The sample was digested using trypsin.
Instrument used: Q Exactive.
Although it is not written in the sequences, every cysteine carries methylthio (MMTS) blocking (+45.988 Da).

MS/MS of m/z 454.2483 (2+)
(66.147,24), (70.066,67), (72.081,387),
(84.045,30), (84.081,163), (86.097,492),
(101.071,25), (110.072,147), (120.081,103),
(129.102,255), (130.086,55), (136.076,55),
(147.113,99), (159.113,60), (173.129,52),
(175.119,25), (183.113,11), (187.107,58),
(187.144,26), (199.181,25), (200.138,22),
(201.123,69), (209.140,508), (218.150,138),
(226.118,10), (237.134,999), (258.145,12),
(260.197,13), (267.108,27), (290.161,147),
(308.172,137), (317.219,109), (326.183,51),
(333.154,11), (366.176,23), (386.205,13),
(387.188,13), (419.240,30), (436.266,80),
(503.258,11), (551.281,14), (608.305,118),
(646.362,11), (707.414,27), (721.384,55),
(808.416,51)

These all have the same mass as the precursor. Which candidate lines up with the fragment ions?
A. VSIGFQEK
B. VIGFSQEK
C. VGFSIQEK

A, which is VSIGFQEK. The matched b and y ions number 6 for A, 2 for B and 2 for C.

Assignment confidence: secure
Ion assignments: y1 147.113, y4 551.281, y5 608.305, y6 721.384, y7 808.416, b2 187.107, y1-H2O 129.102, y1-NH3 130.086, y2-H2O 258.145, y3-H2O 386.205, y3-NH3 387.188, a2 159.113, internal GFQ 333.154, immonium V 72.081, immonium E-H2O 84.045, immonium K-NH3 84.081, immonium L/I 86.097, immonium Q 101.071, immonium F 120.081